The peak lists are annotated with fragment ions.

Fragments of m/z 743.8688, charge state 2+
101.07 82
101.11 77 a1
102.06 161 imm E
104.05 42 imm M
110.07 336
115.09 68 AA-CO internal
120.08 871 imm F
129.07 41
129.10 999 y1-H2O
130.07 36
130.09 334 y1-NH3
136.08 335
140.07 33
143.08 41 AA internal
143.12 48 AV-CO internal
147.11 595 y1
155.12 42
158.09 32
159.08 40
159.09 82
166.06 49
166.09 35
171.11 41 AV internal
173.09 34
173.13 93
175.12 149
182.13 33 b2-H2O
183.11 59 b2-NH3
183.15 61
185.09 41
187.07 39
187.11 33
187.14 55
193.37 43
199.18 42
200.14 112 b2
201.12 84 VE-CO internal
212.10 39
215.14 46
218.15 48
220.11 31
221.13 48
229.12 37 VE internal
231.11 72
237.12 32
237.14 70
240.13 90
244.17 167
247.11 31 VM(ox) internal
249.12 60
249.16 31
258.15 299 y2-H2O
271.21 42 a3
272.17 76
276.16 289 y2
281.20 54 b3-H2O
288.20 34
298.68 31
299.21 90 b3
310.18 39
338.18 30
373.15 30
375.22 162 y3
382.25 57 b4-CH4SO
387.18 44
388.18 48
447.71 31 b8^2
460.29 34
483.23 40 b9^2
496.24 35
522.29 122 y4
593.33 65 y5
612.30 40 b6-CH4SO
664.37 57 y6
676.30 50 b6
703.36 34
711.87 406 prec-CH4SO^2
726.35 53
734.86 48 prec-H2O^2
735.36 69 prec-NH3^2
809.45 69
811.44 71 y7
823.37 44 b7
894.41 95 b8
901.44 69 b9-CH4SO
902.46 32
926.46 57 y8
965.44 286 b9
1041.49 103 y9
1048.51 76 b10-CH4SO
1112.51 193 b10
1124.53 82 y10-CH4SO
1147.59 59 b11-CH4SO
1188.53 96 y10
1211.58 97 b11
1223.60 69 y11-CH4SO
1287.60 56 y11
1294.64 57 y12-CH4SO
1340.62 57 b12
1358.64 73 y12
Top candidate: KAVM(ox)DDFAAFVEK
ID confidence: 0.99
Monoisotopic mass: 1485.7174 Da
Matched intensity: 70%
Protein: Albumin (ALB, P02768)
Organism: Homo sapiens
Measured neutral mass: 1485.723 Da
Order not shown by the fragments: none

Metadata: Species: Homo sapiens. Sample conditions: material: blood plasma; clinical group: obesity; extract: undepleted plasma digest. Ions fragmented via HCD.